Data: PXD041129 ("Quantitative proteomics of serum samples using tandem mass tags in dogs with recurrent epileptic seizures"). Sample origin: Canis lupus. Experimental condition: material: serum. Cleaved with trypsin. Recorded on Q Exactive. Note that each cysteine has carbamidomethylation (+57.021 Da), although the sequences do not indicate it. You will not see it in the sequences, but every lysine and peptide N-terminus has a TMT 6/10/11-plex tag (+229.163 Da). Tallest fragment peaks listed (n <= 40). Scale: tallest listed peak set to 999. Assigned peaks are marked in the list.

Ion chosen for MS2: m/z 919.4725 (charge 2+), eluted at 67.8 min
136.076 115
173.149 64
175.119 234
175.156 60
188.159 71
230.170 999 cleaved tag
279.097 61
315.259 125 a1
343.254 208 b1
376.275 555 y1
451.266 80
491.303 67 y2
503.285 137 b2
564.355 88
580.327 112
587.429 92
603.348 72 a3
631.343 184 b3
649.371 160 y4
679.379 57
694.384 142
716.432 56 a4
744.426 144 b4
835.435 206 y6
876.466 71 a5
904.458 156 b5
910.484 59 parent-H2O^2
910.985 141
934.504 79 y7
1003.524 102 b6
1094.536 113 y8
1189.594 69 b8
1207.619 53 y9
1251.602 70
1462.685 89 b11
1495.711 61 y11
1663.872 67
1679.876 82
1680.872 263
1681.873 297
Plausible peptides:
1) LCQLCVGEGTDK | 0.90
PTMs: only the fixed ones | Precursor error: -9.5 ppm | Share of listed intensity explained: 64% | Backbone bonds with an ion: 9 of 11